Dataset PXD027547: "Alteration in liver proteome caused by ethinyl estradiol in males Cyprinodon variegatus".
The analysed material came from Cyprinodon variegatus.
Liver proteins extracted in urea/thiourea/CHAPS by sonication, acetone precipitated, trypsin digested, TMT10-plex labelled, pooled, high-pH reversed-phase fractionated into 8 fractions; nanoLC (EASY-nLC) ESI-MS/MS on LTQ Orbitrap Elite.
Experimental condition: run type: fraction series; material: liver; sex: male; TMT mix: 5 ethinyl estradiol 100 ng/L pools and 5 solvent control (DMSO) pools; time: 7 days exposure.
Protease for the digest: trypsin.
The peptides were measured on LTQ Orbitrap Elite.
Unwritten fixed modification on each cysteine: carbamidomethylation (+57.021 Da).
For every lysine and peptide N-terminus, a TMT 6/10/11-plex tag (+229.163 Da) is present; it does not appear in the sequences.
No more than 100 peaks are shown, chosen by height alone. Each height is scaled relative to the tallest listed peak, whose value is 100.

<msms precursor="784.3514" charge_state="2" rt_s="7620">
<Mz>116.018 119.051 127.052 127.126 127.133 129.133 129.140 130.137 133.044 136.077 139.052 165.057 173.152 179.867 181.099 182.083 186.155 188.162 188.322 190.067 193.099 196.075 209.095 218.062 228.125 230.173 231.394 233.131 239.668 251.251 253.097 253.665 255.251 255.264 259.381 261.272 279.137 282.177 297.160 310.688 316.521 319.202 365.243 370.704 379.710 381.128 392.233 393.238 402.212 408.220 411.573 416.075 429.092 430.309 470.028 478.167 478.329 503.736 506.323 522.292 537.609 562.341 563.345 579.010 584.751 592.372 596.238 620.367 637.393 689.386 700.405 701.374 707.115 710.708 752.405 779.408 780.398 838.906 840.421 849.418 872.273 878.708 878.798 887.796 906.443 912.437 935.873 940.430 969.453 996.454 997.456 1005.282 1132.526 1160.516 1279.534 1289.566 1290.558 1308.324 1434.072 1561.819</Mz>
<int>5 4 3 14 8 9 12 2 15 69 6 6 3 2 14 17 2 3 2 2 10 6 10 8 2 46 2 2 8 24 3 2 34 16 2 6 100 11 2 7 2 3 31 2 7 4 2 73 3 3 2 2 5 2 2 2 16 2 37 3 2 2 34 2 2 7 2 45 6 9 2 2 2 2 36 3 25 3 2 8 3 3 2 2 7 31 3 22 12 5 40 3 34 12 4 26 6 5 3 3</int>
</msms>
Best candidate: YIGGCCGYEPY
Confidence: 0.90
Modified residues: only the fixed ones
Formula: C67[13C]4H99N14[15N]O21S2
Error: +12.5 ppm
Share of listed intensity explained: 71%
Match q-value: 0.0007
Neutral mass: 1566.688 Da
Residues the ladder does not order: none
Assignments:
  279.137 y_2
  393.238 b_1
  136.077 imm Y
  230.173 whole tag
  620.367 b_4
  997.456 b_7
  506.323 b_2
  752.405 a_5
  563.345 b_3
  1132.526 a_8
  365.243 a_1
  912.437 a_6
  1289.566 b_9
  780.398 b_5
  940.430 b_6
  182.083 y_1
  478.329 a_2
  133.044 imm C(cam)
  127.126 reporter
  1160.516 b_8
  129.140 reporter
  969.453 a_7
  129.133 reporter
  218.062 int. GC
  127.133 reporter
  592.372 a_4
  1290.558 b_9 iso1
  381.128 int. CGY
  190.067 int. GC-CO
  130.137 reporter